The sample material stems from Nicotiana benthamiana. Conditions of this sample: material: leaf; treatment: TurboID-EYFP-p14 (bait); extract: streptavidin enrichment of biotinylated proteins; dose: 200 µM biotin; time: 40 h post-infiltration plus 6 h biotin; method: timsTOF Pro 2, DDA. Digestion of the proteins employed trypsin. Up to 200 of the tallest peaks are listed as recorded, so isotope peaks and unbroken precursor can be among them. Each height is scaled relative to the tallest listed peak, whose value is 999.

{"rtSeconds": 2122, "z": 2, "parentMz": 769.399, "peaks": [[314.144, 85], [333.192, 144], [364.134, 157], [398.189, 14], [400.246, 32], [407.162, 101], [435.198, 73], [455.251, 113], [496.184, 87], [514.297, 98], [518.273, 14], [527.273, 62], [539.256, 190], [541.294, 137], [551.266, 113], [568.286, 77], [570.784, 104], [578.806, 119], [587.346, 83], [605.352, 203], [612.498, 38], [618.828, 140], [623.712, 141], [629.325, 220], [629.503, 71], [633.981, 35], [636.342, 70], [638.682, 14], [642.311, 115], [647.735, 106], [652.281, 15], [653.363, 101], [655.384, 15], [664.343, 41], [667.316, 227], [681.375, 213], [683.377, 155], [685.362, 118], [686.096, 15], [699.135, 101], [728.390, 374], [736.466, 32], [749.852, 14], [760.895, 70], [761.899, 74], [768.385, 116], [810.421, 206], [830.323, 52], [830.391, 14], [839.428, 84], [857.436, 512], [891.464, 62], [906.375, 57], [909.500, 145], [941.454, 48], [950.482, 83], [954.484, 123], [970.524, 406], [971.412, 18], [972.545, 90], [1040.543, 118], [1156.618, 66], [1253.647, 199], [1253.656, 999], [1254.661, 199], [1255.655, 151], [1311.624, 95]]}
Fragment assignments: {"514.297": "y6", "629.325": "y7 +D", "728.390": "y8 +V", "857.436": "y9 +E", "970.524": "y10 +I", "1156.618": "y11 +W", "578.806": "y11 2+", "1253.656": "y12 +P", "568.286": "b5", "681.375": "b6 +I", "810.421": "b7 +E", "909.500": "b8 +V", "839.428": "y9-H2O", "618.828": "y12-NH3 2+", "551.266": "b5-NH3", "664.343": "b6-NH3", "891.464": "b8-H2O", "760.895": "prec-NH3 2+", "1254.661": "y12 isotope", "1255.655": "y12 2nd isotope"}
Sequence: GLNPWIEVDGGVGPK
How sure: almost certain
PTMs: none | Elemental formula: C70H108N18O21 | Theoretical neutral mass: 1536.7936 Da | Measured neutral mass: 1536.783 Da | Stretches of unproven order: G1-N3, G10-K15